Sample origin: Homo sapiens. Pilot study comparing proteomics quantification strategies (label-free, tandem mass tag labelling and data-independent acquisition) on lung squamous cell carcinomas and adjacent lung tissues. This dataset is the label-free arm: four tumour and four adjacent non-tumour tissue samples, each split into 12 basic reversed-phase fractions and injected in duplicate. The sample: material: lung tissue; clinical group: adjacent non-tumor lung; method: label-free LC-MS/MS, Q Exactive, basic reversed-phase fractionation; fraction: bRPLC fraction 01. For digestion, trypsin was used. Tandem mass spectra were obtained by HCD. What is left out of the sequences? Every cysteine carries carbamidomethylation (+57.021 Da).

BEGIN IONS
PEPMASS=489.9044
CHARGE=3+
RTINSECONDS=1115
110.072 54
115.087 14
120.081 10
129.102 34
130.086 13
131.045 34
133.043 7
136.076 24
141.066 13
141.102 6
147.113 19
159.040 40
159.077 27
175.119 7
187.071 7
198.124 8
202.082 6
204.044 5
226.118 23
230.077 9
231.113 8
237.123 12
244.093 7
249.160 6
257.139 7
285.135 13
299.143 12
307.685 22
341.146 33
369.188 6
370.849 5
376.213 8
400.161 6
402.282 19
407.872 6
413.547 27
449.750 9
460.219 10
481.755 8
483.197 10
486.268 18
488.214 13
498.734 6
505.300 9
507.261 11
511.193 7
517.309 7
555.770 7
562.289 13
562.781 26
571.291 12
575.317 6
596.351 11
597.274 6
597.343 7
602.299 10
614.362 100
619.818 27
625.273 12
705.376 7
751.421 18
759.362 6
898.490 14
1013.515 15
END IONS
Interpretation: [+43.0058]-DAPQDFHPDRVK
Confidence: firm
Precursor error: +0.8 ppm
Intensity explained: 71%
Bond coverage: 10 of 11
From protein: Filamin-A (FLNA, P21333)
Precursor neutral mass: 1466.691 Da
Order not shown by the fragments: R10-V11
Ion assignments: imm(H) 110.07 | imm(F) 120.08 | y1-H2O 129.10 | y1-NH3 130.09 | a1 131.05 | y1 147.11 | b1 159.04 | internal PQ-CO 198.12 | a2 202.08 | internal PQ 226.12 | b2 230.08 | internal QD 244.09 | internal FH-CO 257.14 | internal FH 285.14 | y5++ 307.69 | internal PQD 341.15 | internal PDR 369.19 | y6++ 376.21 | internal DFH 400.16 | y3 402.28 | y10+++ 413.55 | y7++ 449.75 | internal PQDF 488.21 | y8++ 507.26 | y4 517.31 | y9-H2O++ 562.29 | y9-NH3++ 562.78 | y9++ 571.29 | y5-H2O 596.35 | y5 614.36 | y10++ 619.82 | internal PQDFH 625.27 | y6 751.42 | y7 898.49 | y8 1013.52